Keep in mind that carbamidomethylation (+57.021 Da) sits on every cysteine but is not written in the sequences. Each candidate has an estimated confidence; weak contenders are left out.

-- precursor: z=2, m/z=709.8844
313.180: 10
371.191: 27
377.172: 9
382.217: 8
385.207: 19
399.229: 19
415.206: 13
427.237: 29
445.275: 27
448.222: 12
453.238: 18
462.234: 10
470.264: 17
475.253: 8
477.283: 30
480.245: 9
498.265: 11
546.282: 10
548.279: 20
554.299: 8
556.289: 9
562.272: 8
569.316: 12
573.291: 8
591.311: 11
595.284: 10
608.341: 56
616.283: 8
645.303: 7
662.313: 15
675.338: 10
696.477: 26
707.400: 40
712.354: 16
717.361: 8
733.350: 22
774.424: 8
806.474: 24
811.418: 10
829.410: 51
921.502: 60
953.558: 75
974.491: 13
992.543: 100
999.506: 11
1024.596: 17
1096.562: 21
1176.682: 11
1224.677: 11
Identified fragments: 371.191 (internal K[Propionyl]AD) | 385.207 (internal ADVV) | 427.237 (b5) | 445.275 (y4) | 462.234 (internal YNAL) | 498.265 (b6) | 591.311 (y5-NH3) | 595.284 (b7-H2O) | 608.341 (y5) | 707.400 (y6) | 712.354 (b8) | 806.474 (y7) | 811.418 (b9) | 921.502 (y8) | 974.491 (b10) | 992.543 (y9) | 1176.682 (y10)
Matches:
- GGGAK[Propionyl]ADVVYNALK (90%)
Modifications: propionylation on K5; Formula: C63H103N17O20

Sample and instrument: Proteins were proteolysed with trypsin.